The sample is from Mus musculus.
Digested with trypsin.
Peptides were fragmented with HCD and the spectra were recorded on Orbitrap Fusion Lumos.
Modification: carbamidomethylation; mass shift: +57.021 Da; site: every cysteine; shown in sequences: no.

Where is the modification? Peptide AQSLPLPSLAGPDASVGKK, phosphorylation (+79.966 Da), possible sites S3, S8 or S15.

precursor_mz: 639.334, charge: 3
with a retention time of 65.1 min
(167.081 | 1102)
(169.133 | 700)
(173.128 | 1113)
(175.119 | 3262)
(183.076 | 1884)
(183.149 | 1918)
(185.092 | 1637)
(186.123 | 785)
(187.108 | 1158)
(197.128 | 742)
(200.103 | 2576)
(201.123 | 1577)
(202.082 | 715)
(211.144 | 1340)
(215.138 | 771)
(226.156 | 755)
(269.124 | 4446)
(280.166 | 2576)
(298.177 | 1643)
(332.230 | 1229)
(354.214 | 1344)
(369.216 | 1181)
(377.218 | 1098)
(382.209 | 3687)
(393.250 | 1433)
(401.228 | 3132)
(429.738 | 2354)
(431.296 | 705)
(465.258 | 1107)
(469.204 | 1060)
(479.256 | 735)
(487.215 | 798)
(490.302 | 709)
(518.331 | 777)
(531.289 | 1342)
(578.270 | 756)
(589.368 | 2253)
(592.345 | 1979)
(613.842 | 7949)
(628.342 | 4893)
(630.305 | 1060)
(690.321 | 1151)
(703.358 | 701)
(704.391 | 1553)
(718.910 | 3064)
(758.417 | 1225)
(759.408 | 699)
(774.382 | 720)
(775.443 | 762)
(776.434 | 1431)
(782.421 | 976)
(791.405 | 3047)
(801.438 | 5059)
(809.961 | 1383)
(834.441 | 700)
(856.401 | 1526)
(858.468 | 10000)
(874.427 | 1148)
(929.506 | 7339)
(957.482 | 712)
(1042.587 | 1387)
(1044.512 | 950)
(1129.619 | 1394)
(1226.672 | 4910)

Modification at S3 explains y13^2 at 613.842, y15^2 at 718.910 and y13 at 1226.672; modification at S8 does not. Judged by y13^2 at 613.842, y9 at 858.468 and y10 at 929.506, the fit is to S3 and not to S15. S3 is the site: AQS[Phospho]LPLPSLAGPDASVGKK.

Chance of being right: 0.99
Interpreted peaks:
ion	m/z
internal PS-H2O	167.081
internal SL-CO	173.128
b2-NH3	183.076
internal LP-CO	183.149
internal PS	185.092
internal GK	186.123
internal SV	187.108
b2	200.103
internal SL	201.123
internal LP	211.144
b3-H3PO4	269.124
internal LPS-H2O	280.166
internal LPS	298.177
y3	332.230
internal PSLA	369.216
b4-H3PO4	382.209
y8^2	401.228
y9^2	429.738
y4	431.296
y10^2	465.258
b5-H3PO4	479.256
y5	518.331
y6	589.368
b6-H3PO4	592.345
y13^2	613.842
b6	690.321
y7	704.391
y15^2	718.910
y16^2	775.443
b8-H3PO4	776.434
y8	801.438
y17-H3PO4^2	809.961
b8-H2O	856.401
y9	858.468
y10	929.506
y11	1042.587
y12	1129.619
y13	1226.672